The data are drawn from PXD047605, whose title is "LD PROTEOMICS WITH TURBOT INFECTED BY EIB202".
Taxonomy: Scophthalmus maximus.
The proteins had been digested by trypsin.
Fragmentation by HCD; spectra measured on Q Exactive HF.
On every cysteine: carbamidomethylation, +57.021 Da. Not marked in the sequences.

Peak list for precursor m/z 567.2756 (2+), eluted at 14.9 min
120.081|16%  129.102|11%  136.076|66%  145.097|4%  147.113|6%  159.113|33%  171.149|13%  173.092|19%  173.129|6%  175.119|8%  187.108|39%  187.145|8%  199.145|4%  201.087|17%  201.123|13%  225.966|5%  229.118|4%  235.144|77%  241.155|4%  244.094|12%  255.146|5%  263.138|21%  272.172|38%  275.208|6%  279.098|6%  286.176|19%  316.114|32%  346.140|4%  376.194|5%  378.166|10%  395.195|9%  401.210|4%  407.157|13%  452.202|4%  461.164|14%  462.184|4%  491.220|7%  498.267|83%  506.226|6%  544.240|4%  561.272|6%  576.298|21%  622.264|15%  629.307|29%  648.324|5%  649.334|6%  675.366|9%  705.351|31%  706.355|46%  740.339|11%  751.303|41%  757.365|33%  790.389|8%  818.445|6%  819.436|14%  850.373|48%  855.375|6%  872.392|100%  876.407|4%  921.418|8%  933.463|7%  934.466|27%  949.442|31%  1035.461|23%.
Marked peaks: y1+ (175.12), y6+ (648.32), y7+ (705.35), y8+ (818.45), y9+ (933.46), b2+ (201.09), b3+ (316.11), b9+ (872.39), y8-NH3++ (401.21), a2+ (173.09)
Match: AEDIGSDALSR
Est. probability: 99%
Chemical formula: C45H76N14O20
Theoretical neutral mass: 1132.5360 Da
Cleavages seen: 6 of 10
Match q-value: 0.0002
Observed mass: 1132.537 Da